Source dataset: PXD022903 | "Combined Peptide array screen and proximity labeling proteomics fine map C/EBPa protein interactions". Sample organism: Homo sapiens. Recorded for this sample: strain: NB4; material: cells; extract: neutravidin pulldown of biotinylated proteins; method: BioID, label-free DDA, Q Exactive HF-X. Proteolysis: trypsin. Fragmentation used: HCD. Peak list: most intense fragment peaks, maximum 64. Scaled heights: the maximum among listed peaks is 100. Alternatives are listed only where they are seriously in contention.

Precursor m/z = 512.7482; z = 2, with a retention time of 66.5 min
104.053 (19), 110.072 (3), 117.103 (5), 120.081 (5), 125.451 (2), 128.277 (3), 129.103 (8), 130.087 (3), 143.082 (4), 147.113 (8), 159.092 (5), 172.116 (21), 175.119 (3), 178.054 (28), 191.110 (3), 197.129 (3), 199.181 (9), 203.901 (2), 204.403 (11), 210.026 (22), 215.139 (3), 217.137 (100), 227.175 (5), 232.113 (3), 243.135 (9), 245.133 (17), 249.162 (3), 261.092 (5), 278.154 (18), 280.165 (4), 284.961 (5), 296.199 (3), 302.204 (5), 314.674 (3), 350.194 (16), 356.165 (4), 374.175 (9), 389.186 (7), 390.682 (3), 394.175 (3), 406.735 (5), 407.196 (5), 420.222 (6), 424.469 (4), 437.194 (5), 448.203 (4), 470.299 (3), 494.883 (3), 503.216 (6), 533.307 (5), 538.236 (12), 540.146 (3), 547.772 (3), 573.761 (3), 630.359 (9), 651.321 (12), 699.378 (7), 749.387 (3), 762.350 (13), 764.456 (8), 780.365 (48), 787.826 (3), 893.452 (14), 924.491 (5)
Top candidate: MIEIMEMK
Estimated probability: 99%
Competing matches: -
Modified residues: none
Theoretical neutral mass: 1023.4803 Da
Cleavages seen: 7 of 7
Organism: Homo sapiens
Neutral mass: 1023.482 Da
Termini: one end was not made by the enzyme
Order taken from the database: none
Marked peaks:
104.053 19 immonium M
110.072 3 unknown
117.103 5 unknown
120.081 5 unknown
125.451 2 unknown
128.277 3 unknown
129.103 8 y1-H2O
130.087 3 y1-NH3
143.082 4 unknown
147.113 8 y1
159.092 5 unknown
172.116 21 unknown
175.119 3 unknown
178.054 28 unknown
191.110 3 unknown
197.129 3 unknown
199.181 9 unknown
203.901 2 unknown
204.403 11 unknown
210.026 22 unknown
215.139 3 int. IE-CO
217.137 100 a2
227.175 5 unknown
232.113 3 unknown
243.135 9 int. IE
245.133 17 b2
249.162 3 unknown
261.092 5 int. ME
278.154 18 y2
280.165 4 unknown
284.961 5 unknown
296.199 3 unknown
302.204 5 unknown
314.674 3 unknown
350.194 16 unknown
356.165 4 b3-H2O
374.175 9 b3
389.186 7 y3-H2O
390.682 3 y6 2+
394.175 3 unknown
406.735 5 unknown
407.196 5 y3
420.222 6 unknown
424.469 4 unknown
437.194 5 unknown
448.203 4 unknown
470.299 3 unknown
494.883 3 unknown
503.216 6 int. EIME
533.307 5 unknown
538.236 12 y4
540.146 3 unknown
547.772 3 unknown
573.761 3 unknown
630.359 9 unknown
651.321 12 y5
699.378 7 unknown
749.387 3 unknown
762.350 13 y6-H2O
764.456 8 unknown
780.365 48 y6
787.826 3 unknown
893.452 14 y7
924.491 5 unknown